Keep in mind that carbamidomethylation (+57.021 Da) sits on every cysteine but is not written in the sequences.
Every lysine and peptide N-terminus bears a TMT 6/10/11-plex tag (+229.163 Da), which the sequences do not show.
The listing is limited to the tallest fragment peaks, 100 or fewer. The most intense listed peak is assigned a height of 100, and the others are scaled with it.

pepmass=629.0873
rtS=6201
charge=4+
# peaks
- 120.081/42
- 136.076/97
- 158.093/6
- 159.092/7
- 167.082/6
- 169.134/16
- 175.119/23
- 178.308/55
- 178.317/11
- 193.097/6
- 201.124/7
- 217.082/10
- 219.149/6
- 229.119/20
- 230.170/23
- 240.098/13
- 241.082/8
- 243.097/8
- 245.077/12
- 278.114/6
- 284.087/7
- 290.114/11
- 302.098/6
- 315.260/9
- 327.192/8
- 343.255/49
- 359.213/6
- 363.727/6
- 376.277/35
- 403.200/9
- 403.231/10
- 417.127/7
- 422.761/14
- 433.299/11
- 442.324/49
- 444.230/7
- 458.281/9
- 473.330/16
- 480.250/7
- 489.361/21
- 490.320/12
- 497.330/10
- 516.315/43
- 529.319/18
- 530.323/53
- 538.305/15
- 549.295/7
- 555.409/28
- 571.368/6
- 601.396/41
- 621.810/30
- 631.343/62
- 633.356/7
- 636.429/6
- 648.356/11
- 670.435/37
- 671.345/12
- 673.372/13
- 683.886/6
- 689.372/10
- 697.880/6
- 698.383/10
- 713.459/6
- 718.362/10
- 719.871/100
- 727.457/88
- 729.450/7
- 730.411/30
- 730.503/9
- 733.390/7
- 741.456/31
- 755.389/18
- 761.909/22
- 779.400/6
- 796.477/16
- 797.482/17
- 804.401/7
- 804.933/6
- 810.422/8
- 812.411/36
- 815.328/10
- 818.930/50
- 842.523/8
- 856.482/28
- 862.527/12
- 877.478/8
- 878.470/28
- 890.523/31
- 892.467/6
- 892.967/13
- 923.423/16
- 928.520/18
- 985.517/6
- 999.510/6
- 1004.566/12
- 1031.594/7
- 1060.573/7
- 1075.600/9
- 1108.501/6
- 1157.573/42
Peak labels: -
Assignment: not identified
Measured neutral mass: 2512.320 Da

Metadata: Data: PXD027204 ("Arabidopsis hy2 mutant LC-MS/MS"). The sample derives from Arabidopsis thaliana. Sample conditions: strain: Col-4; material: seedlings; genotype: wild type; medium: half-strength Murashige and Skoog, 1% sucrose, agar; fraction: 5. Proteolytic enzyme: trypsin. Spectra were acquired by HCD fragmentation; the instrument was Orbitrap Fusion Lumos.